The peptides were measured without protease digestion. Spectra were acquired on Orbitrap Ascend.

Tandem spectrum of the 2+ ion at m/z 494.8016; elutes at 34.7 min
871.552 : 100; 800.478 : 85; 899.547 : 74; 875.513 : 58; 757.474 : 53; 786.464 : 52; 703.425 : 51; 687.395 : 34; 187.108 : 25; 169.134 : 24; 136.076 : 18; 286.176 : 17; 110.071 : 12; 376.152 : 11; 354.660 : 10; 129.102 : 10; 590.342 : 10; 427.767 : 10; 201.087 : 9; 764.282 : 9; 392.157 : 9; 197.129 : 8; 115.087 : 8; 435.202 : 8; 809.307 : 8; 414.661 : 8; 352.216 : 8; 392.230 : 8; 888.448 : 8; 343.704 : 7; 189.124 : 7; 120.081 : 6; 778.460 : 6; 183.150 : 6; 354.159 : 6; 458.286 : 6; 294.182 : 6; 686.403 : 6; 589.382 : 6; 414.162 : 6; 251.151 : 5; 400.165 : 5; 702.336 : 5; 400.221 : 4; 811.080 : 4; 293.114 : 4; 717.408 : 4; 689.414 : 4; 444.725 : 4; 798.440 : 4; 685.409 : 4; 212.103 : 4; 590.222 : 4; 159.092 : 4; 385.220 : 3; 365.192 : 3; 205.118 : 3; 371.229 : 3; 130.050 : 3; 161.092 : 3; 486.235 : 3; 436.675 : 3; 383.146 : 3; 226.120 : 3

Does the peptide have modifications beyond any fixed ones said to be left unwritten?
No reportable modification.

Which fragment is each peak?
189.12 y(2); 286.18 y(3); 400.22 y(4); 778.46 y(7); 875.51 y(8); 589.38 b(5); 703.43 b(6); 352.22 b(6)^2; 800.48 b(7); 899.55 b(8); 458.29 b(4)-H2O; 685.41 b(6)-H2O; 686.40 b(6)-NH3; 343.70 b(6)-NH3^2; 392.23 b(7)-NH3^2; 183.15 a(2); 871.55 a(8); 169.13 int(PV-CO); 197.13 int(PV); 212.10 int(NP); 251.15 int(HI); 365.19 int(HIN); 590.34 int(PKHIN); 687.40 int(PKHINP); 110.07 immonium H

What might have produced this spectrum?
IPKHINPVA (very strong)

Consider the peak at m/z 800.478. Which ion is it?
The peak at m/z 800.478 is assigned to b(7), which represents the first 7 residues (IPKHINP), charge 1+.